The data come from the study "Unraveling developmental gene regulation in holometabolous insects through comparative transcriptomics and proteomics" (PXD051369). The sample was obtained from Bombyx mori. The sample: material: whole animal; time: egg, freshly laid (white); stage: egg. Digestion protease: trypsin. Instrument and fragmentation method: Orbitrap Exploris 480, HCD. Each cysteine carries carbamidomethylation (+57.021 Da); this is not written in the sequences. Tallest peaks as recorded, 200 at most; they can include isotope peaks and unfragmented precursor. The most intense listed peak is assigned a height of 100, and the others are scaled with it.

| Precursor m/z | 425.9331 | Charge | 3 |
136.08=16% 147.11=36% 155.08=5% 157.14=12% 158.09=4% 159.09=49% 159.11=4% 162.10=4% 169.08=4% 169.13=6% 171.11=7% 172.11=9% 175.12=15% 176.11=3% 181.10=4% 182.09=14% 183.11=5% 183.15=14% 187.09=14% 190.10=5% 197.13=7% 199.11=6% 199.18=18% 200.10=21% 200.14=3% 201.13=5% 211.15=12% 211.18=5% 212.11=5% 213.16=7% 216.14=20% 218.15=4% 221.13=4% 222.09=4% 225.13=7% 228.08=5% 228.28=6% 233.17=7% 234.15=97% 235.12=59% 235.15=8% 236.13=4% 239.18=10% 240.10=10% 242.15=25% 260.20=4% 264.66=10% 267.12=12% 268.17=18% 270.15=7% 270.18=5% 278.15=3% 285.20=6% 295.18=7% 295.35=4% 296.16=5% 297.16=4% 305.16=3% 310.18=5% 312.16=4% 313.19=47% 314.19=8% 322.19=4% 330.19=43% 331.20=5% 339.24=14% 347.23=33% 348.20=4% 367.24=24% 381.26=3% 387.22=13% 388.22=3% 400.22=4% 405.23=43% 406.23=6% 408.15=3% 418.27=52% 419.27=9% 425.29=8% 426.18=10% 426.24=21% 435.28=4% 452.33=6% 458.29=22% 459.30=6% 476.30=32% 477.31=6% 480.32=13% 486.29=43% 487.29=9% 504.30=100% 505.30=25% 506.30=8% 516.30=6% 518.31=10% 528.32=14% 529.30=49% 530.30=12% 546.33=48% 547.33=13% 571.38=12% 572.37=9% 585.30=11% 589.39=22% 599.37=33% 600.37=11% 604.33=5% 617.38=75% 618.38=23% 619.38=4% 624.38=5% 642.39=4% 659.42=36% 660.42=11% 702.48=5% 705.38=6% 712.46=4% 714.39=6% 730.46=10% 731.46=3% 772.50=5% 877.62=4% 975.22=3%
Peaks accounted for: 504.30 [b5]; 234.15 [y2]; 617.38 [b6]; 235.12 [b2]; 418.27 [y4]; 529.30 [y5-NH3]; 546.33 [y5]; 313.19 [internal LQA]; 330.19 [b3-H2O]; 486.29 [b5-H2O]; 405.23 [b4]; 659.42 [y6]; 147.11 [y1]; 599.37 [b6-H2O]; 347.23 [y3]; 476.30 [a5]; 242.15 [internal LQ]; 505.30 [b5 M+1]; 367.24 [internal PIGV]; 618.38 [b6 M+1]; 589.39 [a6]; 200.10 [internal QA]; 216.14 [y2-H2O]; 268.17 [internal PIG]; 183.15 [internal PI-CO]; 528.32 [y5-H2O]; 387.22 [b4-H2O]; 480.32 [internal PIGVL]; 547.33 [y5 M+1]; 211.15 [internal PI]; 530.30 [y5-NH3 M+1]; 660.42 [y6 M+1]; 600.37 [b6-H2O M+1]; 730.46 [b7]; 264.66 [y5-H2O²⁺]; 487.29 [b5-H2O M+1]; 419.27 [y4 M+1]; 172.11 [internal QA-CO]; 235.15 [y2 M+1]; 314.19 [internal LQA M+1]; 171.11 [internal IG]; 213.16 [internal VL]; 406.23 [b4 M+1]; 477.31 [a5 M+1]; 331.20 [b3-H2O M+1]; 772.50 [y7]; 270.18 [internal IGV]; 201.13 [y4-NH3²⁺]; 400.22 [internal QAIS]; 642.39 [y6-NH3]; 236.13 [b2 M+1]; 712.46 [b7-H2O]; 731.46 [b7 M+1]; 388.22 [b4-H2O M+1]
Proposed sequence: HPIGVLLQAISK - 99%
PTMs: none
Calculated mass: 1274.7711 Da
Precursor error: +5.0 ppm
Intensity explained: 70%
Bonds covered: 9 of 11
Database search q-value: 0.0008
Source protein: Protein MEMO1 (A0A8R2AJF4)
Location: 243-254
Residues the ladder does not order: H1-P2, I3-G4